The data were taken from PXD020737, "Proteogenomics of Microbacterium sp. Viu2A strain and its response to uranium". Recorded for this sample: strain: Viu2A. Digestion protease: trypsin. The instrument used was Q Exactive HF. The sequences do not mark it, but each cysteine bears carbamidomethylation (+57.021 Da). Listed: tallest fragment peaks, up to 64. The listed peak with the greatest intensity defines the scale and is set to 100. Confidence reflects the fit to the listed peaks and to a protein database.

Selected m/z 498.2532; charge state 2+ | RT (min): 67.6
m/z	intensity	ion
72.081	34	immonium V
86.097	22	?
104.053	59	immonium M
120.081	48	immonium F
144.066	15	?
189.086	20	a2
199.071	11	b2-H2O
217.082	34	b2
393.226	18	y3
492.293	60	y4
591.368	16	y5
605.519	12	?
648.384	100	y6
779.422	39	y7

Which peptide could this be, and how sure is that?
1) DTMGVVFAR - almost certain

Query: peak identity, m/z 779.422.
It is y7 at m/z 779.422: the last 7 residues (MGVVFAR), charge 1+.

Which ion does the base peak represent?
What appears at m/z 648.384 is y6, namely the last 6 residues (GVVFAR), charge 1+.